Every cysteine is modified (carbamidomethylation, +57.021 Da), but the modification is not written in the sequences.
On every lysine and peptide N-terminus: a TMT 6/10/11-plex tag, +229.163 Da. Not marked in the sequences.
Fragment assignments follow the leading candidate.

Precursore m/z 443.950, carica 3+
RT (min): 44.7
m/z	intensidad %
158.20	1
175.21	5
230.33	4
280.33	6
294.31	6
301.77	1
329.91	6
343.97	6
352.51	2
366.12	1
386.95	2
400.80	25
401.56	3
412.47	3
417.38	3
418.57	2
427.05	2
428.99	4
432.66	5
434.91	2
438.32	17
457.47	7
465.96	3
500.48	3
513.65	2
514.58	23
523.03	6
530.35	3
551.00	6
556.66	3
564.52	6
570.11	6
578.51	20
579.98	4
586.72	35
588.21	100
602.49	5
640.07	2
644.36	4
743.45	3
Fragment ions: y1 (175.21); y3 (417.38); y4 (530.35); y5 (644.36); y6 (743.45); b1 2+ (294.31); b2 2+ (343.97); b3 2+ (400.80); b4 2+ (457.47); b5 2+ (514.58); b6 2+ (578.51); precursor-H2O 3+ (438.32)
Candidates, best first:
- KVNINQR [0.99]
Mods: only the fixed ones
Monoisotopic mass: 1328.8294 Da
Explained intensity: 35%
Bonds covered: 6 of 6
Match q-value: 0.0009
From protein: 60S ribosomal protein L4-B (PAPYR_3199, A0ABQ8UQ40)
Protein's organism: Paratrimastix pyriformis
Neutral mass: 1328.828 Da

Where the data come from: Sample species: Paratrimastix pyriformis. Sample conditions: material: cells; tmt channels: differential centrifugation subcellular fractions (LOPIT). The enzyme used for digestion was trypsin. Mass spectrometer: Orbitrap Fusion. Fragmentation method: CID. Expect fragment mass errors of up to 0.5 m/z.